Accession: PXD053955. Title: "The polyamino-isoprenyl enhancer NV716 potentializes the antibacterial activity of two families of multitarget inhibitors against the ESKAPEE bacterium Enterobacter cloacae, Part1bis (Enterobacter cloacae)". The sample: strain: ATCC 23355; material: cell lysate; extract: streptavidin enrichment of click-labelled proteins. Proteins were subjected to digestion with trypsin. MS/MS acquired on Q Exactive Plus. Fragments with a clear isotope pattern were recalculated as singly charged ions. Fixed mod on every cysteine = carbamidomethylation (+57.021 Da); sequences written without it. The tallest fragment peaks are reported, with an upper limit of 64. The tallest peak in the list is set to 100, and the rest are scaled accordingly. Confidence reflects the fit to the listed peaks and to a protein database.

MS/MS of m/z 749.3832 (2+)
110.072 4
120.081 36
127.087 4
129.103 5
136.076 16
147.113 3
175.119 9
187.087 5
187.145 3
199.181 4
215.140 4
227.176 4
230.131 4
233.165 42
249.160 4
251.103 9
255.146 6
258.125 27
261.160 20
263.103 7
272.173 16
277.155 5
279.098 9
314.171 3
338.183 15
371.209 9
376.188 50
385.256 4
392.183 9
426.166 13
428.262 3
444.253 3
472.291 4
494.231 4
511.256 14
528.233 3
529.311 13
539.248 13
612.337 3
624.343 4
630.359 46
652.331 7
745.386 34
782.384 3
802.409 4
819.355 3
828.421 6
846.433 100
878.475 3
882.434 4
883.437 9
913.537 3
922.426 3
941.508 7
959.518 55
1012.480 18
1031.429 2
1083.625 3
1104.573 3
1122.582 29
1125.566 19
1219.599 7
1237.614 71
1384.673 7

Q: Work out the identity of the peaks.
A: 175.119 (y_1), 272.173 (y_2), 385.256 (y_3), 472.291 (y_4), 529.311 (y_5), 630.359 (y_6), 745.386 (y_7), 846.433 (y_8), 959.518 (y_9), 1122.582 (y_10), 1237.614 (y_11), 1384.673 (y_12), 261.160 (b_2), 376.188 (b_3), 539.248 (b_4), 652.331 (b_5), 255.146 (y_2-NH3), 828.421 (y_8-H2O), 941.508 (y_9-H2O), 1104.573 (y_10-H2O), 1219.599 (y_11-H2O), 233.165 (a_2), 511.256 (a_4), 624.343 (a_5), 187.145 (internal LT-CO), 215.140 (internal LT), 249.160 (internal YL-CO), 251.103 (internal DY-CO), 263.103 (internal FD), 277.155 (internal YL), 279.098 (internal DY), 392.183 (internal DYL), 426.166 (internal FDY), 120.081 (imm. F), 136.076 (imm. Y)

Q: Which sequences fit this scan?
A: {"LFDYLTDTGSLPR": "99%"}

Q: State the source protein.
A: Ferritin (ftnA_1, A0A144GUF3), residues 57 to 69 (other genes whose proteins hold it: 6).